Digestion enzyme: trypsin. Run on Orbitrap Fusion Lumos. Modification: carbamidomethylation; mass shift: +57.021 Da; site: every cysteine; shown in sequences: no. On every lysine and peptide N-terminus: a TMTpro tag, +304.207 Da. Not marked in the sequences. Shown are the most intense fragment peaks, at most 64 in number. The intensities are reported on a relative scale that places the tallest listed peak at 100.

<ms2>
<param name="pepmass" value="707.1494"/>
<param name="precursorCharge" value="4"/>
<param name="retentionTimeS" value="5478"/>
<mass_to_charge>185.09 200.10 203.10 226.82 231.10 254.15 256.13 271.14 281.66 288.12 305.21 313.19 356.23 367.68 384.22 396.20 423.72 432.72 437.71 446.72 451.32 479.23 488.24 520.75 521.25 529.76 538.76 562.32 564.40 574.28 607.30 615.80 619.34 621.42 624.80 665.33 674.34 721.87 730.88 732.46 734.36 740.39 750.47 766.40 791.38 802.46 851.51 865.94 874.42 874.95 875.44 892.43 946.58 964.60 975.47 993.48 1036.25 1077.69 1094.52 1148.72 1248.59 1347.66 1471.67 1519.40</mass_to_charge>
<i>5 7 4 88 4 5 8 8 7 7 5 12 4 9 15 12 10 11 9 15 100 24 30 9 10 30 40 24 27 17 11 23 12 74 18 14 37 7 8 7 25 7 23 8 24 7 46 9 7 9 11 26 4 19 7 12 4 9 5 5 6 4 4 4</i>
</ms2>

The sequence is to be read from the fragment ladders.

The precursor at m/z 707.1494 with charge 4+ has a neutral mass of 2824.568 Da.

y series, read from the C-terminus, beginning at water plus a proton (19.018):
y1 451.32: +432.30 = K(+304.21)
y2 564.40: +113.08 = L/I
y3 621.42: +57.02 = G
y4 750.47: +129.05 = E
y5 851.51: +101.04 = T
y6 964.60: +113.09 = L/I
y7 1077.69: +113.09 = L/I
y8 1148.72: +71.03 = A
From the final y ion to the whole peptide (MH+): 1676.86 = unidentified residues

b-ion ladder, read starting at the N-terminus, from a single proton (1.007):
b ion 562.32: +561.31 = a gap that could be A + W, or E + Q, after taking off the terminal +304.21
b ion 619.34: +57.02 = G
b ion 734.36: +115.02 = D
b ion 791.38: +57.02 = G
b ion 892.43: +101.05 = T
b ion 993.48: +101.05 = T
b ion 1094.52: +101.04 = T

The complement of y 1148.72 lies 583.34 from b 1094.52: unidentified residues

That gives {561.31}GDGTTT{583.34}ALLTEGLK; these steps do not settle the rest. Each L may be isoleucine.

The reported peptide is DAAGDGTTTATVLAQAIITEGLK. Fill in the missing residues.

[TMTpro]-DAA weighs 561.308, for the gap of 561.31.
ATVLAQ weighs 583.333, for the gap of 583.34.
Its calculated mass is 2824.568 Da, and the precursor gives 2824.568.

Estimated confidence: 0.99
Marked peaks: 185.09 -> internal TT-H2O | 200.10 -> internal AQ | 203.10 -> internal TT | 231.10 -> internal TE | 271.14 -> internal AQA | 288.12 -> internal TEG | 305.21 -> intact tag | 313.19 -> internal LAQ | 384.22 -> internal LAQA | 451.32 -> y1 | 562.32 -> b3 | 564.40 -> y2 | 619.34 -> b4 | 621.42 -> y3 | 732.46 -> y4-H2O | 734.36 -> b5 | 750.47 -> y4 | 791.38 -> b6 | 851.51 -> y5 | 874.42 -> b7-H2O | 892.43 -> b7 | 946.58 -> y6-H2O | 964.60 -> y6 | 975.47 -> b8-H2O | 993.48 -> b8 | 1077.69 -> y7 | 1094.52 -> b9 | 1148.72 -> y8 | 1248.59 -> b11-H2O | 1347.66 -> b12-H2O